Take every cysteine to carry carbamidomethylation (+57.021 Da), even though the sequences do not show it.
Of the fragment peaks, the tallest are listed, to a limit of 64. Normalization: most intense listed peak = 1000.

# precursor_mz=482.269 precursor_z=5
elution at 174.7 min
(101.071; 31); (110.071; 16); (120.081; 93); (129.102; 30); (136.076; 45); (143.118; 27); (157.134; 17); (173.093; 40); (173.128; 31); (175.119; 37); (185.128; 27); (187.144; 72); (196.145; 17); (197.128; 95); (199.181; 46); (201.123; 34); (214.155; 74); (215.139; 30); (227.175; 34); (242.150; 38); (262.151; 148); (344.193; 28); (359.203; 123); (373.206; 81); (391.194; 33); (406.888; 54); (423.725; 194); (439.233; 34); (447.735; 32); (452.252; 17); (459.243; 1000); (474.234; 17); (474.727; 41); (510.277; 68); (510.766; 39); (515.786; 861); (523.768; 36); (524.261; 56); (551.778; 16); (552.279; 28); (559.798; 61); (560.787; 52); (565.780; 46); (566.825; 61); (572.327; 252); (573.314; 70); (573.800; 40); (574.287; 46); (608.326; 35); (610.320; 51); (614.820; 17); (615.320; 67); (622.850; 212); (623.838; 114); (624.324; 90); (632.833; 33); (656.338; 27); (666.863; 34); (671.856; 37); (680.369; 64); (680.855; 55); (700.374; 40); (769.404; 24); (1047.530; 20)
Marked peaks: 101.071 = a1 | 110.071 = immonium H | 157.134 = internal LA-CO | 173.128 = internal VT-CO | 175.119 = y1 | 185.128 = internal LA | 187.144 = internal TL-CO | 197.128 = internal TL-H2O | 199.181 = internal LL-CO | 201.123 = internal VT | 214.155 = a2 | 215.139 = internal TL | 227.175 = internal LL | 242.150 = b2 | 262.151 = y2 | 344.193 = y9(3+) | 359.203 = y6(2+) | 391.194 = y3 | 423.725 = y7(2+) | 452.252 = b4-H2O | 459.243 = y8(2+) | 474.234 = b8-H2O(2+) | 474.727 = b8-NH3(2+) | 515.786 = y9(2+) | 523.768 = b9-H2O(2+) | 524.261 = b9-NH3(2+) | 572.327 = y10(2+) | 622.850 = y11(2+) | 632.833 = b11(2+) | 680.369 = b12-H2O(2+) | 680.855 = b12-NH3(2+) | 700.374 = y6-NH3
Peptide call: QLLDDHKDVVTLLAEGLRESR (99%)
Share of listed intensity explained: 72%; Protein's organism: Homo sapiens

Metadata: Species sampled: Homo sapiens. Conditions of this sample: material: prostate tissue (FFPE radical prostatectomy); extract: whole cell protein extract, SAX fractionated; method: Super-SILAC spike-in reference, Q Exactive. The protease used was trypsin. Frag. method: HCD.